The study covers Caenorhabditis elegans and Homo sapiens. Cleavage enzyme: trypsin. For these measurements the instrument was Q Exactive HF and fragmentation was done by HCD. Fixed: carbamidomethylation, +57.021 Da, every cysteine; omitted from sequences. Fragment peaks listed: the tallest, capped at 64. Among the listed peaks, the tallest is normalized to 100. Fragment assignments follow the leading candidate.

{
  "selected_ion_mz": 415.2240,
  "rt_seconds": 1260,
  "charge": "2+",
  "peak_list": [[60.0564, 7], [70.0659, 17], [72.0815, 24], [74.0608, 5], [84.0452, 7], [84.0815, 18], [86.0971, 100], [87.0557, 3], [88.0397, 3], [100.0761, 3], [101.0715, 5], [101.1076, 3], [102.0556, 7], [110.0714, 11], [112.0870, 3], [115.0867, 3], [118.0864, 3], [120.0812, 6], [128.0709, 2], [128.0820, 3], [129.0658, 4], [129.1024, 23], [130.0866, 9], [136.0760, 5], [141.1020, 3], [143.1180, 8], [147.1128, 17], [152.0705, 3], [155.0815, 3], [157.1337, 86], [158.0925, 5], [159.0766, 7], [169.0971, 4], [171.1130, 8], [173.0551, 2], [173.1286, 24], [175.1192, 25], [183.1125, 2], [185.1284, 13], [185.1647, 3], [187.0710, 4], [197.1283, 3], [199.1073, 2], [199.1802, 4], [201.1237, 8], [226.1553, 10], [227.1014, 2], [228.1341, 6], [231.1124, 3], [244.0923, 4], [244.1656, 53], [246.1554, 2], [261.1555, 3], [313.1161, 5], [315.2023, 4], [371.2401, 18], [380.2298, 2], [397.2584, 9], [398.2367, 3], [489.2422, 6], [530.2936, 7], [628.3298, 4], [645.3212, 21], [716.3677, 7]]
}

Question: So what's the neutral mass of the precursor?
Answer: Subtract 1.00728 from the m/z and multiply the result by 2: 828.433 Da.

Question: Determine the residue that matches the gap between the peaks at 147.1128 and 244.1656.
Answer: With a residue mass of 97.0528, proline (P) matches the gap of 97.0528.

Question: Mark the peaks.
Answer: 147.1128 = y1 +K | 244.1656 = y2 +P | 315.2023 = y3 +A | 530.2936 = y6 +GAS | 645.3212 = y7 +D | 185.1284 = b2 +AI | 129.1024 = y1-H2O | 130.0866 = y1-NH3 | 226.1553 = y2-H2O | 228.1341 = y5-H2O++ | 157.1337 = a2 | 101.0715 = GA-CO internal | 129.0658 = GA internal | 141.1020 = AP-CO internal | 159.0766 = AS internal | 169.0971 = AP internal | 173.0551 = DG internal | 244.0923 = DGA internal | 70.0659 = immonium P | 84.0815 = immonium K-NH3 | 86.0971 = immonium L/I | 88.0397 = immonium D | 101.1076 = immonium K

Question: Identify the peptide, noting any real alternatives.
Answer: AIDGASAPK
How sure: 0.95

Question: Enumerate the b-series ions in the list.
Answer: b2.